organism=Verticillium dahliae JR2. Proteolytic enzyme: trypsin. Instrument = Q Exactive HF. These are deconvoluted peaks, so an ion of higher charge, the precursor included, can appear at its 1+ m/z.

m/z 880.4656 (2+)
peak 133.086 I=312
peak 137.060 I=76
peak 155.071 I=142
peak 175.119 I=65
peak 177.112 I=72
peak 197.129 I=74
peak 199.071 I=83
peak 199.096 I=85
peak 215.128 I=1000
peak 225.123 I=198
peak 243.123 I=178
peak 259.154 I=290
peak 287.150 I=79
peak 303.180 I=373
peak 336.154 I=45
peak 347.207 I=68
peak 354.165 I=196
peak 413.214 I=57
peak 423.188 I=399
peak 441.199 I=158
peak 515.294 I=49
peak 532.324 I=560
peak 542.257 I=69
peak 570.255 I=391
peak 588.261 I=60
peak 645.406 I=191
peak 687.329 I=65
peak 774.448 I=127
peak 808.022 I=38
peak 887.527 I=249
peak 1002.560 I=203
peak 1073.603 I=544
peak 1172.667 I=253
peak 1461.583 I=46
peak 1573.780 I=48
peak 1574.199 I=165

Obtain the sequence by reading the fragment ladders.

The precursor's neutral mass is 1758.917 Da, given m/z 880.4656 and charge 2+.

y series (read from the C-terminus; start 19.018, water plus a proton):
y1 175.119: +156.101 = R
y? 532.324: +357.205 = a gap, not read here
y? 645.406: +113.082 = L/I
y? 774.448: +129.042 = E
y? 887.527: +113.079 = L/I
y? 1002.560: +115.033 = D
y? 1073.603: +71.043 = A
y? 1172.667: +99.064 = V
Delta mass, final y ion to intact peptide (MH+): 587.26 = a gap, not read here

b ions read from the N-terminal end; the starting point is a proton (1.007):
b? 225.123: +224.116 = a gap, not read here
b? 354.165: +129.042 = E
b? 441.199: +87.034 = S
b? 588.261: +147.062 = F
b? 687.329: +99.068 = V

Putting the steps together: [224.116 Da]ESFVADLEL[357.205 Da]R. This is not a full sequence. Read L as L or I.

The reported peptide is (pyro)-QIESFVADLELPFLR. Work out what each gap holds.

(pyro)-QI weighs 224.116, for the gap of 224.116.
PFL weighs 357.205, for the gap of 357.205.
Its calculated mass is 1758.919 Da, and the precursor gives 1758.917.

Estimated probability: 99%
Fragment matches: y1 (175.119) | a2 (197.129) | b2 (225.123) | b3-H2O (336.154) | b3 (354.165) | b4-H2O (423.188) | b4 (441.199) | y4-NH3 (515.294) | y4 (532.324) | b5-H2O (570.255) | b5 (588.261) | y5 (645.406) | b6 (687.329) | y6 (774.448) | y7 (887.527) | y8 (1002.560) | y9 (1073.603) | y10 (1172.667)